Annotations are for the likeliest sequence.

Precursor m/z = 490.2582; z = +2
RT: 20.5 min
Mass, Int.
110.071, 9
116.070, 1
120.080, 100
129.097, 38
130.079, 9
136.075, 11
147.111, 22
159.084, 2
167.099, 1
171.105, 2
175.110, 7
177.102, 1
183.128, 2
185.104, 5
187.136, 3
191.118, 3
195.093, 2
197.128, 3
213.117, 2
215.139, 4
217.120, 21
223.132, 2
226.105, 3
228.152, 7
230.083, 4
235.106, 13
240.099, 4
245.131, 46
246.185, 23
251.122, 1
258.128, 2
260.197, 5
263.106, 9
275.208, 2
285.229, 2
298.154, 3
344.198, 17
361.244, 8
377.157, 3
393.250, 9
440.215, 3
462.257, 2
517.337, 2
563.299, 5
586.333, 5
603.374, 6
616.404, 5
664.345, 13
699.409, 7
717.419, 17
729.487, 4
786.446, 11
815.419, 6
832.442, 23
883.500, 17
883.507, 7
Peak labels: {"imm. F": 120.080, "y7": 832.442, "y1": 147.111, "y6": 717.419, "a2": 235.106, "b2": 263.106, "y3": 361.244, "y6-H2O": 699.409, "y7-NH3": 815.419, "y5": 603.374, "y2": 260.197, "y5-NH3": 586.333, "int(TL)": 215.139, "int(TL-H2O)": 197.128}
Candidate sequences: {"FDNLETLK": "very strong, 99%"}
Formula: C44H70N10O15 | Calculated mass: 978.5022 Da | Precursor error: -0.4 ppm | Intensity explained: 42% | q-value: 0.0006

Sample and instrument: Digested with trypsin.